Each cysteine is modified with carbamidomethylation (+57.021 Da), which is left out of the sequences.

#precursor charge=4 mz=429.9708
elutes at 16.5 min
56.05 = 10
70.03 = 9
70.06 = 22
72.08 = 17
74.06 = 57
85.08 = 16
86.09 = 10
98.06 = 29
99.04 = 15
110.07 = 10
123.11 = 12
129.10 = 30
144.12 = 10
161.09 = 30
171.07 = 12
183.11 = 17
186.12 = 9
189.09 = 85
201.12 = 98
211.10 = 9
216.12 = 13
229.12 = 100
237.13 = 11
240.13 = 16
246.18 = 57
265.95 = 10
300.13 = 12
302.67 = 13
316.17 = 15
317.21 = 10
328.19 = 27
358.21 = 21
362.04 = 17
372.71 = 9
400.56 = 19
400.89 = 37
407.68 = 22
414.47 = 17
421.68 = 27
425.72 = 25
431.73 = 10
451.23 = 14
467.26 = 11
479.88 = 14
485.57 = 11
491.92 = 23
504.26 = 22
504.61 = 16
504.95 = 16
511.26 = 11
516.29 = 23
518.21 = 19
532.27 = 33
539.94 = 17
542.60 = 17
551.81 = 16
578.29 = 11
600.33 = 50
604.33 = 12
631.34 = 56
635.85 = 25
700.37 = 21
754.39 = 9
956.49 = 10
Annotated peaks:
* 70.06 = Imm-P
* 72.08 = Imm-V
* 74.06 = y1^2
* 129.10 = y1-18
* 161.09 = a2
* 171.07 = b2-18
* 189.09 = b2
* 240.13 = int APA
* 246.18 = y2
* 302.67 = y5^2
* 400.56 = y11^3
* 425.72 = p-17^4
* 516.29 = y9^2
* 518.21 = b5
* 551.81 = y10^2
* 600.33 = y11^2
* 604.33 = y5
* 635.85 = y12^2
* 700.37 = y13^2
Best hit: TSEEAPAVAKEDKDVK - almost certain
Mods: none; Chemical formula: C72H121N19O29; Monoisotopic mass: 1715.8578 Da; Explained intensity: 38%; Backbone bonds with an ion: 9 of 15; Protein match: Ran-binding protein 1-b-like protein (L484_007590, W9RUR3); Measured neutral mass: 1715.854 Da; Order not fixed by the main ion series: T1-S2, V8-E11, D12-D14

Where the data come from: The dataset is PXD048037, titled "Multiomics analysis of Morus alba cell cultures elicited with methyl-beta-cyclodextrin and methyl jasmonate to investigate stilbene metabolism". The sample material stems from Morus alba. Sample details: material: suspension culture cells; extract: total protein, phenol extraction, tryptic digest; treatment: control (unelicited); time: 72 h. Digestion: trypsin. Recorded with CID fragmentation (instrument: 6550 iFunnel Q-TOF LC/MS).